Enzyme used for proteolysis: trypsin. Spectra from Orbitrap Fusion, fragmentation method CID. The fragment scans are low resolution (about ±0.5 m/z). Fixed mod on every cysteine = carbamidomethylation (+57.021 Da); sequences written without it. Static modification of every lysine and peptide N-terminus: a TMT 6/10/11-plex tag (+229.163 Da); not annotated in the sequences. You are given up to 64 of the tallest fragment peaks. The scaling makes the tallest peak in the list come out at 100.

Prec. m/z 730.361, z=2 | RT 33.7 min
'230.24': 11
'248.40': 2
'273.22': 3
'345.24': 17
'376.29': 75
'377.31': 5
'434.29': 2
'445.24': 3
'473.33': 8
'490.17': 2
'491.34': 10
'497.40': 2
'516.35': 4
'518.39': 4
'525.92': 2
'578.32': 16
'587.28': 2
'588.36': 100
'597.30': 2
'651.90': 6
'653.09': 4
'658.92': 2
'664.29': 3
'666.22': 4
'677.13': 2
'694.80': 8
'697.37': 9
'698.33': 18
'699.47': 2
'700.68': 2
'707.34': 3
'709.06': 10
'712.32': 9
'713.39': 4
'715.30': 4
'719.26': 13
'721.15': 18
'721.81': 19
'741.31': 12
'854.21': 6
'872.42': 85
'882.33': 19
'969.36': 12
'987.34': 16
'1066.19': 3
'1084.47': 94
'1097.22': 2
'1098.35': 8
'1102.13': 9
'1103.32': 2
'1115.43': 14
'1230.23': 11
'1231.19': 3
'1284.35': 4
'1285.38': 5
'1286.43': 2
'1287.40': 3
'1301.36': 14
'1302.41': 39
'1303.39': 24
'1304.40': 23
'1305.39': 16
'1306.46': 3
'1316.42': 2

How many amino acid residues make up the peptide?
Length: 8 residues.

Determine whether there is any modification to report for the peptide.
No reportable modification.

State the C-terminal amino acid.
Lysine, i.e. K.

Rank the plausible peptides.
DQDMYSDK (high)

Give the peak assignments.
  376.29 y1
  491.34 y2
  578.32 y3
  741.31 y4
  872.42 y5
  987.34 y6
  1115.43 y7
  345.24 b1
  473.33 b2
  588.36 b3
  719.26 b4
  882.33 b5
  969.36 b6
  1084.47 b7
  445.24 a2
  721.15 parent-H2O(2+)
  377.31 y1 13C

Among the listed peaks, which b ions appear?
b1, b2, b3, b4, b5, b6 and b7.